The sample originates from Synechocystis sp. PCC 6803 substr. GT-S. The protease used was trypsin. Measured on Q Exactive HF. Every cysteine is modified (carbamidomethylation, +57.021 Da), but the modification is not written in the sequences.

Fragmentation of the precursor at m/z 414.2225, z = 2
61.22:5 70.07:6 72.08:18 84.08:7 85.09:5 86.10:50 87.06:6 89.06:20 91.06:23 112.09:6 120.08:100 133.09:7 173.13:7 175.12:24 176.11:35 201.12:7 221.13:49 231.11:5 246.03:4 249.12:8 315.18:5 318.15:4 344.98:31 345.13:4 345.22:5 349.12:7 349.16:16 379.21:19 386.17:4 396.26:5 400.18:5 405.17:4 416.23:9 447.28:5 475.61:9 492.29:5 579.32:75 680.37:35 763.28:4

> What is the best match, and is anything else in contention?
FTSLFGR, probability 0.99

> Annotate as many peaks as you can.
imm L/I: 86.10
imm R-NH3: 112.09
imm F: 120.08
internal SL-CO: 173.13
y(1): 175.12
internal SL: 201.12
a(2): 221.13
b(2)-H2O: 231.11
b(2): 249.12
b(3)-H2O: 318.15
y(3): 379.21
y(4): 492.29
y(5): 579.32
y(6): 680.37

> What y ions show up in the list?
y1, y3, y4, y5 and y6.

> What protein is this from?
Membrane protein (pilM, P74186), residues 5 to 11.